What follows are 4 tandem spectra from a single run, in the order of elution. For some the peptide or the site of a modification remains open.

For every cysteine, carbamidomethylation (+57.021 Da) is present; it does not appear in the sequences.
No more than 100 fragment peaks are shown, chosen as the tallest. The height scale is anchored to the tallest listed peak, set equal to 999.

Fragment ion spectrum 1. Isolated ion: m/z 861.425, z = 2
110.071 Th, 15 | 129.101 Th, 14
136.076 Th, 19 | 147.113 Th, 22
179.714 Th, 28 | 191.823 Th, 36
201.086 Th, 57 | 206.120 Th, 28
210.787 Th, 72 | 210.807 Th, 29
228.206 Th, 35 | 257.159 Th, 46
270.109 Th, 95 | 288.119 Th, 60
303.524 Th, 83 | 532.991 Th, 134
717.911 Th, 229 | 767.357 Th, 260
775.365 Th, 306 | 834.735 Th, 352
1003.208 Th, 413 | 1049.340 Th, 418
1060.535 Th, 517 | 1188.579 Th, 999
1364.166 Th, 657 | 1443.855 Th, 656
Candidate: AESFVGAGNEGATLAEAK (0.70)
Neutral mass: 1720.835 Da
Explained peaks: y1-H2O = 129.10, y1 = 147.11, b2 = 201.09, b3-H2O = 270.11, b3 = 288.12, y11 = 1060.54, y13 = 1188.58

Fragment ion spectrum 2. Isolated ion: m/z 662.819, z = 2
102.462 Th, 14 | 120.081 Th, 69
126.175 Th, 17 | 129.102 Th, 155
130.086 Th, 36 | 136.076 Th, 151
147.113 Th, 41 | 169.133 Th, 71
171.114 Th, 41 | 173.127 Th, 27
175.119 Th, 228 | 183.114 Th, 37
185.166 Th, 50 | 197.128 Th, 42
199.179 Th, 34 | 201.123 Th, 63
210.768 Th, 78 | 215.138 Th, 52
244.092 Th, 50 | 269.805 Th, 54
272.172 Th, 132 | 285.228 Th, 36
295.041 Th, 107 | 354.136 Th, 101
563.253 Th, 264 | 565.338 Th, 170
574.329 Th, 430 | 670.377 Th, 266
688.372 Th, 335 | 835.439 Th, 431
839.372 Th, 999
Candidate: unknown
Neutral mass: 1323.623 Da

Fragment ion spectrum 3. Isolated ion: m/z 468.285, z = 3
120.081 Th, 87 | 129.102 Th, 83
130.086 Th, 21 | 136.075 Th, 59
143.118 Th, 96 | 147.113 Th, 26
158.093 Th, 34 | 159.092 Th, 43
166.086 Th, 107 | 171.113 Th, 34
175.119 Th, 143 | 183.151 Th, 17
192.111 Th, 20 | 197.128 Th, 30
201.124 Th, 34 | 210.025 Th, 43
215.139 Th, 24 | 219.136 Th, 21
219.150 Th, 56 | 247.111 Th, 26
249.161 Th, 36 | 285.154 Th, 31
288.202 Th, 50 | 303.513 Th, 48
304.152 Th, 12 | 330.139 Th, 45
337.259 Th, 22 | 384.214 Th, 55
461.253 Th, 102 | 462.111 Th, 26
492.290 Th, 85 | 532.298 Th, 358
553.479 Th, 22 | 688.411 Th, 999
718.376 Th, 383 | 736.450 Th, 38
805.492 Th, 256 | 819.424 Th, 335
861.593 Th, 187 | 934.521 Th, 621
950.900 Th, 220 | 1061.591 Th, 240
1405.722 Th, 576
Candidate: GLAVKEFELIRK (0.50)
Neutral mass: 1401.833 Da
Explained peaks: imm F = 120.08, y1-H2O = 129.10, y1-NH3 = 130.09, a2 = 143.12, y1 = 147.11, b2 = 171.11, y6 = 805.49, y7 = 934.52

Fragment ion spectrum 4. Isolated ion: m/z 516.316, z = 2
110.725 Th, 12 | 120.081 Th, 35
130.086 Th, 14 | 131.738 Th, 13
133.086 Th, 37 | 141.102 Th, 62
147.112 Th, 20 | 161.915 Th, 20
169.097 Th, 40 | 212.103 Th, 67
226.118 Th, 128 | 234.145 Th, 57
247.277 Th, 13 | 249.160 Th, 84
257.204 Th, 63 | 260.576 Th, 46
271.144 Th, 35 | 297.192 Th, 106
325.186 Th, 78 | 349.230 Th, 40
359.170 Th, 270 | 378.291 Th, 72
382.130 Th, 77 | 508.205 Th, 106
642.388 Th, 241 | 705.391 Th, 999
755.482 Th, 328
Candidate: YILGISIPR (0.55)
Neutral mass: 1030.617 Da
Explained peaks: a2 = 249.16, y6 = 642.39, y7 = 755.48

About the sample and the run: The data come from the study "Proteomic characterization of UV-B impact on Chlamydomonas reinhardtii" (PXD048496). The sample comes from Chlamydomonas reinhardtii. Conditions of this sample: material: cells, membrane-enriched pellet; treatment: control (UV-B blocked); time: 16 h; medium: High Salt Medium. Enzymatic digestion was performed using trypsin. The peptides were measured on Q Exactive HF.